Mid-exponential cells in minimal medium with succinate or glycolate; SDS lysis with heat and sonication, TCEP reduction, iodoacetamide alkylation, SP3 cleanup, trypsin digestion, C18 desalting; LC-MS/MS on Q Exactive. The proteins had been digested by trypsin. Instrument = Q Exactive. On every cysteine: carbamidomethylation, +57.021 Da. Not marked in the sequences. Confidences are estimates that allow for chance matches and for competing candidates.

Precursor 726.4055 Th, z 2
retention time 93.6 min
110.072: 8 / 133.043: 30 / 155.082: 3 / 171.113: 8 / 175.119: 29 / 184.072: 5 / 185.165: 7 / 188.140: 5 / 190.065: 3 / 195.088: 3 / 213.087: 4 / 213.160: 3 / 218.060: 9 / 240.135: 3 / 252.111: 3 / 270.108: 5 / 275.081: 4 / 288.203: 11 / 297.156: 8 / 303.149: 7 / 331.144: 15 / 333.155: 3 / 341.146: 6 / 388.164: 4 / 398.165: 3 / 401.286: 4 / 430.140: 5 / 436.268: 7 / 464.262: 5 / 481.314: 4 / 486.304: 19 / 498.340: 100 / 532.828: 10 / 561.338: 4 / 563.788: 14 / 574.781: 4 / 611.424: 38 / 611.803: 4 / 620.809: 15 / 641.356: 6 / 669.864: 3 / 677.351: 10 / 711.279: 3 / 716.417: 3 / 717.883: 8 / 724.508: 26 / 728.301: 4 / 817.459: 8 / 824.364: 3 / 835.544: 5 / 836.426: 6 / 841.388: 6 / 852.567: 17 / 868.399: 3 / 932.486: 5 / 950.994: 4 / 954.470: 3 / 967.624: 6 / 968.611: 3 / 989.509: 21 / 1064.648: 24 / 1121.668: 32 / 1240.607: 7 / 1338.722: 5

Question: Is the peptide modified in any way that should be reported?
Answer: No, none to report.

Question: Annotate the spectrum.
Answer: y1 = 175.119 | y2 = 288.203 | y3 = 401.286 | y4 = 498.340 | y5 = 611.424 | y6 = 724.508 | y7 = 852.567 | y9 = 1064.648 | y9^2 = 532.828 | y10 = 1121.668 | y10^2 = 561.338 | y11^2 = 641.356 | y12 = 1338.722 | y12^2 = 669.864 | b2 = 171.113 | b3 = 331.144 | b4 = 388.164 | b7 = 728.301 | b8 = 841.388 | b9 = 954.470 | y4-NH3 = 481.314 | y7-NH3 = 835.544 | b7-NH3 = 711.279 | b8-NH3 = 824.364 | a3 = 303.149 | internal-GP = 155.082 | internal-GC-CO = 190.065 | internal-PD = 213.087 | internal-GC = 218.060 | internal-GPD = 270.108 | internal-GCG = 275.081 | internal-PDQ = 341.146 | internal-GPDQ = 398.165 | internal-CGPD = 430.140 | imm. C(cam) = 133.043

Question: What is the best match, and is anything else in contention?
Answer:
* IGCGPDQLLPIIR | very high, 99%

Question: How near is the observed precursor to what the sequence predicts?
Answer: The computed m/z is 726.4056; the error is therefore -0.1 ppm.